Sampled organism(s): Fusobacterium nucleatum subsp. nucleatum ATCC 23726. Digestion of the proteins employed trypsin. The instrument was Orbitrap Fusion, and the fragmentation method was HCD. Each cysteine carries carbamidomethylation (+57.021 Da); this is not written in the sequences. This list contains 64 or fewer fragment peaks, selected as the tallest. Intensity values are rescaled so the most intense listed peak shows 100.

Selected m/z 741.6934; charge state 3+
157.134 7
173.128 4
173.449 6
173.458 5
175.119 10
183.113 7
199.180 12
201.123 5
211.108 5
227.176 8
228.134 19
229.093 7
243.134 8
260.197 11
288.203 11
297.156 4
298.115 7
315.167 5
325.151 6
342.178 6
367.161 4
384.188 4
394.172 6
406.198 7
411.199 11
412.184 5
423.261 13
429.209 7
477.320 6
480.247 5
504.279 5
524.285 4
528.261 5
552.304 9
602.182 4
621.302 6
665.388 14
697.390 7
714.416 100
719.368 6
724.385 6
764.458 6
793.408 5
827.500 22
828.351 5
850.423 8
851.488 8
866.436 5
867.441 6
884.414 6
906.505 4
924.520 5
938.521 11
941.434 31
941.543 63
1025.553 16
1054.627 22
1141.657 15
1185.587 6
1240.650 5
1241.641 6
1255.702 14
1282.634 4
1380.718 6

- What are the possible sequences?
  {"LLIHSCCGPCSSSVLEYLK": 0.99}

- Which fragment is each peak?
  199.180 → a2
227.176 → b2
260.197 → y2
406.198 → int(LEY)
423.261 → y3
477.320 → b4
504.279 → y9-H2O++
552.304 → y4
665.388 → y5
724.385 → b6
764.458 → y6
851.488 → y7
884.414 → b7
938.521 → y8
941.434 → b8
1025.553 → y9
1185.587 → y10
1282.634 → y11

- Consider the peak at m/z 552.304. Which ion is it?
  m/z 552.304 is y4: the last 4 residues (EYLK), charge 1+.